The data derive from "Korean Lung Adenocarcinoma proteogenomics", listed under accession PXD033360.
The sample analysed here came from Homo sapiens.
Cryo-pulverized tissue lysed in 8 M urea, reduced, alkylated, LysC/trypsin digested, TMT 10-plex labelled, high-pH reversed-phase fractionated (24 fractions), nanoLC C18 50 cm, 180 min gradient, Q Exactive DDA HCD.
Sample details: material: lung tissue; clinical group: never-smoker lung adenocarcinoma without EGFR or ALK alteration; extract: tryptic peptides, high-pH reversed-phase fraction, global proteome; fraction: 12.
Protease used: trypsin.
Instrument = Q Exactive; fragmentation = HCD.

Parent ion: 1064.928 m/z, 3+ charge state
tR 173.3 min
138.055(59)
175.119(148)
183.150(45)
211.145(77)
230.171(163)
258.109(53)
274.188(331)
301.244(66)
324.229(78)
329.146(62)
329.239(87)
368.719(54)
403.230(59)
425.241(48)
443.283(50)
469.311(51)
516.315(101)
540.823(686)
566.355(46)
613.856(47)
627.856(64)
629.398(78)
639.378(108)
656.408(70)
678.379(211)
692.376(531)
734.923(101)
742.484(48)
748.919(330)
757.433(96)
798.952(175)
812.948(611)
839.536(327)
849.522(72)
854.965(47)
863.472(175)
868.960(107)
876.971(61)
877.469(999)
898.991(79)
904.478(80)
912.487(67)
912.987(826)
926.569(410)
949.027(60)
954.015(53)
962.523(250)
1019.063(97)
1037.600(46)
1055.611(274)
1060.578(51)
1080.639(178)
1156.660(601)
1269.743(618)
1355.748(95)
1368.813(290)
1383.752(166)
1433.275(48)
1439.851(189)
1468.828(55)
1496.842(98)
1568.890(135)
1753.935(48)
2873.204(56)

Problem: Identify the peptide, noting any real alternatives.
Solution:
* [+229.1629]-VNGRPLVDSSELQEAVLTESPLLLEVR: 99%

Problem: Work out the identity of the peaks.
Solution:
175.119 y1
183.150 int. PL-CO
211.145 int. PL
230.171 tag ion
258.109 int. QE
274.188 y2
301.244 a1
324.229 int. PLL
329.146 int. QEA
329.239 b1
368.719 b5-NH3++
403.230 y3
425.241 int. PLVD
443.283 b2
516.315 y4
540.823 b8++
566.355 int. PLLLE
627.856 b10++
629.398 y5
639.378 b4-NH3
656.408 b4
692.376 b11++
742.484 y6
748.919 b12++
812.948 b13++
839.536 y7
849.522 b6-NH3
868.960 b14-NH3++
877.469 b14++
904.478 b15-NH3++
912.987 b15++
926.569 y8
954.015 b16-NH3++
962.523 b16++
1019.063 b17++
1037.600 y9-H2O
1055.611 y9
1060.578 b18-H2O++
1080.639 b8
1156.660 y10
1269.743 y11
1355.748 a11
1368.813 y12
1383.752 b11
1439.851 y13
1468.828 a12
1496.842 b12
1568.890 y14
1753.935 b14

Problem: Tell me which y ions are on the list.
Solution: y1, y2, y3, y4, y5, y6, y7, y8, y9, y10, y11, y12, y13 and y14.

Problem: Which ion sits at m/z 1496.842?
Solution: Identity of m/z 1496.842: b12 - the first 12 residues (VNGRPLVDSSEL), charge 1+.

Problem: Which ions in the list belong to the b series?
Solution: b1, b2, b4, b8, b10, b11, b12, b13, b14, b15, b16 and b17.

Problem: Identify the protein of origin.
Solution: Serine protease HTRA3 (HTRA3, P83110), residues 411 to 437.